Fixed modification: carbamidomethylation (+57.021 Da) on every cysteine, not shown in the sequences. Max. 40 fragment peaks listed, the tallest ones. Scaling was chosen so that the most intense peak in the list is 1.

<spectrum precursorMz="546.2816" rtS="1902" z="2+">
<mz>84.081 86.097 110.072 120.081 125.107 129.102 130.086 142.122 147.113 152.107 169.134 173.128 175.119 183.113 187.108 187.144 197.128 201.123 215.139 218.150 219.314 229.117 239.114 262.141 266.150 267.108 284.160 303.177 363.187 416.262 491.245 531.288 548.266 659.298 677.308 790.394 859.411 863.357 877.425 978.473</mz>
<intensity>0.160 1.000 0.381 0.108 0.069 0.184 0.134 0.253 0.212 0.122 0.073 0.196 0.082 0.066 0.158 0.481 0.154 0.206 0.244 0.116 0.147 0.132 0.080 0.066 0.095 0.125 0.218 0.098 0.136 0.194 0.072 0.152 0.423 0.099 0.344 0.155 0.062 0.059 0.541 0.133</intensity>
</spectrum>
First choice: LTSLEGGATDK, 99%
Formula: C45H78N12O19 | Theoretical neutral mass: 1090.5506 Da | Share of listed intensity explained: 68% | Bond coverage: 9 of 10 | Taxon: Drosophila melanogaster | Neutral mass: 1090.549 Da | Residues the ladder does not order: G7-A8
Matched peaks: 147.113 (y1); 262.141 (y2); 363.187 (y3); 491.245 (y5); 548.266 (y6); 677.308 (y7); 790.394 (y8); 877.425 (y9); 978.473 (y10); 215.139 (b2); 129.102 (y1-H2O); 130.086 (y1-NH3); 659.298 (y7-H2O); 859.411 (y9-H2O); 197.128 (b2-H2O); 284.160 (b3-H2O); 187.144 (a2); 173.128 (internal SL-CO); 183.113 (internal SL-H2O); 201.123 (internal SL); 84.081 (Imm-K-NH3); 86.097 (Imm-L/I)

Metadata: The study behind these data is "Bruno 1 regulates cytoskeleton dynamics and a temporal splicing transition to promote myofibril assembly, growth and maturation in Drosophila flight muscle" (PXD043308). Organism of origin: Drosophila melanogaster. Dissected flight muscle (30 flies per sample) processed with iST kit (trypsin); peptides separated on 25 cm C18 nanoLC column, 100 min gradient; Q Exactive HF, data-dependent top-10 acquisition, label-free. Sample details: material: flight muscle. Proteolysis: trypsin. Fragmentation by HCD; spectra measured on Q Exactive HF.